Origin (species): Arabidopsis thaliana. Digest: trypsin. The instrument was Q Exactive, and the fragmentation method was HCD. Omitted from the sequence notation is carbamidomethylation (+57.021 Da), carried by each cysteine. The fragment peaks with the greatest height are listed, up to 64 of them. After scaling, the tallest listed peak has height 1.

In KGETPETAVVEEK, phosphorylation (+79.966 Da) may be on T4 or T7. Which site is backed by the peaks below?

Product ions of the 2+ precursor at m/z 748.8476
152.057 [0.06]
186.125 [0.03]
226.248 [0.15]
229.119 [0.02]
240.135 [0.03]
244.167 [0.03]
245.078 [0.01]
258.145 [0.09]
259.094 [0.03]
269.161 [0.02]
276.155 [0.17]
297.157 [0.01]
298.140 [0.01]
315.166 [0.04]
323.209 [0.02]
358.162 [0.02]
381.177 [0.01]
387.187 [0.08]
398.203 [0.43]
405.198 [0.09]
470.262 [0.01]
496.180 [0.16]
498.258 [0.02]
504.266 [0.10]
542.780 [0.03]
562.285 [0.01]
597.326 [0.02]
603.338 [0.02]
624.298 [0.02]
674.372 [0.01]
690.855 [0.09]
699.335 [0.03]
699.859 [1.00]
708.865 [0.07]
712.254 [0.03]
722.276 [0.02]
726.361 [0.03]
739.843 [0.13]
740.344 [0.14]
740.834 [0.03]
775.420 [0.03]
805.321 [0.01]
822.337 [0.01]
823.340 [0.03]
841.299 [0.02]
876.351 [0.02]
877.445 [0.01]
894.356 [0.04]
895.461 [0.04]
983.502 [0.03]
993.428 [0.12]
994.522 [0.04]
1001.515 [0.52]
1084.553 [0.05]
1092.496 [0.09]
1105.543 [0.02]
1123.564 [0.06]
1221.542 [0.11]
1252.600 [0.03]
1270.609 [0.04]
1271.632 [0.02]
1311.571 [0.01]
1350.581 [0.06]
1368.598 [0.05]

Take b4 at 496.180, y7 at 775.420 and y9 at 1001.515: this evidence fits T4 and not T7. Result: site T4, KGET(ph)PETAVVEEK.

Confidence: 0.99
Peak labels: 186.125 = b2 | 229.119 = VE internal | 258.145 = y2-H2O | 259.094 = EE internal | 276.155 = y2 | 297.157 = b3-H2O | 298.140 = b3-NH3 | 315.166 = b3 | 358.162 = VEE internal | 387.187 = y3-H2O | 398.203 = b4-H3PO4 | 405.198 = y3 | 496.180 = b4 | 498.258 = PETAV internal | 504.266 = y4 | 542.780 = y10-H3PO4²⁺ | 562.285 = b11-H3PO4²⁺ | 597.326 = PETAVV internal | 603.338 = y5 | 624.298 = b6-H3PO4 | 674.372 = y6 | 699.859 = p-H3PO4²⁺ | 722.276 = b6 | 739.843 = p-H2O²⁺ | 740.344 = p-H2O²⁺ 13C | 775.420 = y7 | 805.321 = b7-H2O | 876.351 = b8-H2O | 894.356 = b8 | 983.502 = y9-H2O | 993.428 = b9 | 994.522 = b10-H3PO4 | 1001.515 = y9 | 1084.553 = y10-H3PO4 | 1092.496 = b10 | 1123.564 = b11-H3PO4 | 1221.542 = b11 | 1252.600 = b12-H3PO4 | 1270.609 = y12-H3PO4 | 1311.571 = y11 | 1350.581 = b12 | 1368.598 = y12